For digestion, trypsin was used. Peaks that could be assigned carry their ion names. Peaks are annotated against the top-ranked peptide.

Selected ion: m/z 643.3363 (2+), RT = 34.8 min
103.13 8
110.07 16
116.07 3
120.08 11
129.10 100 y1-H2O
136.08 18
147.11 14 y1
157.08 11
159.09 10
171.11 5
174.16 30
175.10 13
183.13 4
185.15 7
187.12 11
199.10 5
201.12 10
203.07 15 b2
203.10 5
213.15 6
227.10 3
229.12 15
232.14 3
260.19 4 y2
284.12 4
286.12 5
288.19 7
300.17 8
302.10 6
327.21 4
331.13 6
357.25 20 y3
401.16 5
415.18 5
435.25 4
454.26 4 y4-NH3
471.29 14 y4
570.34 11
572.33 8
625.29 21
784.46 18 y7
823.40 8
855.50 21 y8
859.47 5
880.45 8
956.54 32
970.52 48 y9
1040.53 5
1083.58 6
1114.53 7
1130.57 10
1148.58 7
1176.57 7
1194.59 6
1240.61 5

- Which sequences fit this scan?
  SDIDADVVNPLK
Estimated confidence: 99%
Lower-ranked matches: -

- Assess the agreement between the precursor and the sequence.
  Expected m/z 643.3353; deviation +1.5 ppm.